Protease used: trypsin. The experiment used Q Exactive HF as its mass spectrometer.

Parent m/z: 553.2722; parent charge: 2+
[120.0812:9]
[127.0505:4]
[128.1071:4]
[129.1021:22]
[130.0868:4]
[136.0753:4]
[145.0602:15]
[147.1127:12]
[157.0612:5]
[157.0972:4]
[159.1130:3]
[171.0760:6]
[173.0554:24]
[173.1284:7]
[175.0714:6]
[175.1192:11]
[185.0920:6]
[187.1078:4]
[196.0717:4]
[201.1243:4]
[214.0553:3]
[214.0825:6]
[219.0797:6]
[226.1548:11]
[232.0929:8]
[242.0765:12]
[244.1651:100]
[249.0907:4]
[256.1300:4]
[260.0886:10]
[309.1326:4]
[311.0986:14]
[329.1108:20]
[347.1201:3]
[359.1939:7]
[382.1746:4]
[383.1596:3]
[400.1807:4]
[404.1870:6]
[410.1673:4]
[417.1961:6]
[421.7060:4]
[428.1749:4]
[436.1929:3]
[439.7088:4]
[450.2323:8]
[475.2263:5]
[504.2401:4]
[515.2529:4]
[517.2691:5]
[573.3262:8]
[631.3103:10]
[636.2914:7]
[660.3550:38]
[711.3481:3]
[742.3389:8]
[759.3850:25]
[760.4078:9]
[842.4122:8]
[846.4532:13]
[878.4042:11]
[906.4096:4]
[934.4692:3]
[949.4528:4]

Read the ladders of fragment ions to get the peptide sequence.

Since the precursor at m/z 553.2722 has charge 2+, its neutral mass is 1104.530 Da.

The y series goes from the C-terminus, and its starting value is water plus a proton (19.018):
y1 147.1127: +128.0949 = K
y2 244.1651: +97.0524 = P
y3 359.1939: +115.0288 = D
y5 573.3262: +214.1323 = maybe L/I + T; order not shown
y6 660.3550: +87.0288 = S
y(n) 846.4532: +186.0982 = maybe W, or S + V; order not shown
Last y ion to whole peptide (MH+): 259.08 = maybe C(+57.02) + V, or M + Q; order not shown

Starting from a proton (1.007), the b series reads from the N-terminus:
b2 173.0554: +172.0481 = maybe D + G; order not shown
b3 260.0886: +87.0332 = S
b4 347.1201: +87.0315 = S

Across the two ladders, b 347.1201 to the complement of y 660.3550: 99.07 = V

What the steps support is {172.0481}SSVS{214.1323}DPK; they leave the rest open.

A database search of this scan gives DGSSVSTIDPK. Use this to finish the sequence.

DG weighs 172.048, for the gap of 172.0481.
TI weighs 214.132, for the gap of 214.1323.
Peptide mass: 1104.530 Da (calculated).

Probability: 0.99
Fragment ions: 147.11 [y1]; 244.17 [y2]; 359.19 [y3]; 573.33 [y5]; 660.36 [y6]; 846.45 [y8]; 173.06 [b2]; 260.09 [b3]; 347.12 [b4]; 129.10 [y1-18]; 130.09 [y1-17]; 226.15 [y2-18]; 242.08 [b3-18]; 329.11 [b4-18]; 428.17 [b5-18]; 145.06 [a2]; 232.09 [a3]; 157.06 [internal SS-18]; 159.11 [internal SV-28]; 175.07 [internal SS]; 187.11 [internal SV]; 417.20 [internal STID]